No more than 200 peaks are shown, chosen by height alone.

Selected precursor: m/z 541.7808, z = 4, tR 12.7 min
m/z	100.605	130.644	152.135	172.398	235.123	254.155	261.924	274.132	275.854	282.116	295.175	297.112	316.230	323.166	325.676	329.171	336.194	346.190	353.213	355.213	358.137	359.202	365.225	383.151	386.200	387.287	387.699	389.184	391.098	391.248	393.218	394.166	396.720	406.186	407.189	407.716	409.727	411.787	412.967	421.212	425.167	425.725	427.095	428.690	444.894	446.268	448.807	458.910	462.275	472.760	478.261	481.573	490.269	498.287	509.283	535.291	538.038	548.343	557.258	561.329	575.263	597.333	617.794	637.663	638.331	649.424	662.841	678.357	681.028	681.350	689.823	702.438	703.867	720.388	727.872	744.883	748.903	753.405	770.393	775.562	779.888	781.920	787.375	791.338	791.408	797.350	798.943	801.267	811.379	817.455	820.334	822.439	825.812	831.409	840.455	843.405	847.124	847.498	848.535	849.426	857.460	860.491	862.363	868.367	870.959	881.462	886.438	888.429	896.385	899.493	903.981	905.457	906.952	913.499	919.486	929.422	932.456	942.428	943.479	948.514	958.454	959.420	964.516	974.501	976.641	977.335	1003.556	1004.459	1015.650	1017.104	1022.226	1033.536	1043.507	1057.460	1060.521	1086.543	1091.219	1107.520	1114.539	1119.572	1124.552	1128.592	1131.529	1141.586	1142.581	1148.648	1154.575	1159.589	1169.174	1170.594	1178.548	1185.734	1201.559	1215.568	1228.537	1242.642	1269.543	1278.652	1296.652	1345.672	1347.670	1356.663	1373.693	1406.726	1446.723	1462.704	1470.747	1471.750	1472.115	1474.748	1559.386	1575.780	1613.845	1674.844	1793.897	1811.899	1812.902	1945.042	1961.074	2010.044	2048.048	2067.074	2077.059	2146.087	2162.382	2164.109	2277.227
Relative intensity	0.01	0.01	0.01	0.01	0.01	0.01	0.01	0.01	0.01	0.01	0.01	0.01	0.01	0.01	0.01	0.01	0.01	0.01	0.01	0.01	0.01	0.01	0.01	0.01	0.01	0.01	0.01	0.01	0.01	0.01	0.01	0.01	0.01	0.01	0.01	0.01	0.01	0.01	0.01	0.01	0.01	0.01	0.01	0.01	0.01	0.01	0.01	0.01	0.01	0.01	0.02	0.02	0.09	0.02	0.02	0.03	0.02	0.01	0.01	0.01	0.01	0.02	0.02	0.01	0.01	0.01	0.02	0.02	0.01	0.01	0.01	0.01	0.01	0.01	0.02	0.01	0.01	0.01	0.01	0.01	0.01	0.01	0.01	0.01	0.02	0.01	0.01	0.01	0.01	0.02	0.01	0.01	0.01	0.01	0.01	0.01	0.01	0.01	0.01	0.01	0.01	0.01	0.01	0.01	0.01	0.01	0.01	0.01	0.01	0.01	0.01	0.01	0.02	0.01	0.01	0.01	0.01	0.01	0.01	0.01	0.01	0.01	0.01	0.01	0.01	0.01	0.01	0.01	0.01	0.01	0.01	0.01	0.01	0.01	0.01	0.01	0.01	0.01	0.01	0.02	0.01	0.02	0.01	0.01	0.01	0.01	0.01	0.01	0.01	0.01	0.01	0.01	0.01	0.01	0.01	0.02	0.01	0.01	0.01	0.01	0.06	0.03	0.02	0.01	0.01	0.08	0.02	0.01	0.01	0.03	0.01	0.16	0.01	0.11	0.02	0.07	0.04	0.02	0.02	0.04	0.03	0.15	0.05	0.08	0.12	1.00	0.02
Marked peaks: [(2164.109, "precursor"), (1575.780, "y14"), (2067.074, "y19"), (1674.844, "y15"), (490.269, "b5"), (1462.704, "y13"), (1811.899, "y16"), (1347.670, "y12"), (1812.902, "y16+i"), (2010.044, "y18"), (1356.663, "b13-NH3"), (1373.693, "b13"), (1793.897, "y16-H2O"), (678.357, "b13-H2O²⁺"), (817.455, "b8"), (791.408, "y7"), (1119.572, "y10"), (617.794, "y11²⁺"), (406.186, "y4"), (462.275, "a5"), (637.663, "y17³⁺"), (702.438, "b7"), (1613.845, "b15-NH3"), (254.155, "b3"), (779.888, "y14-NH3²⁺"), (387.699, "y7-NH3²⁺"), (393.218, "int GVVH"), (323.166, "y6-NH3²⁺"), (295.175, "b6²⁺"), (336.194, "int VVH"), (899.493, "b17-H2O²⁺"), (888.429, "y8-H2O"), (870.959, "b16-H2O²⁺"), (353.213, "b4"), (407.189, "y4+i")]
Likeliest peptide: PGVVHVIDIDRGDEKKGKDS, secure
Mods: none
Molecular formula: C92H154N28O32
Calculated mass: 2163.1284 Da
Explained intensity: 63%
Bonds covered: 12 of 19
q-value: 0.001
Observed mass: 2163.094 Da

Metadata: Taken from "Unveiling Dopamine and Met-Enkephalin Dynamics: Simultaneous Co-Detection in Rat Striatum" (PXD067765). Organism: Rattus norvegicus. The samples were not digested with a protease. Run on timsTOF Pro 2.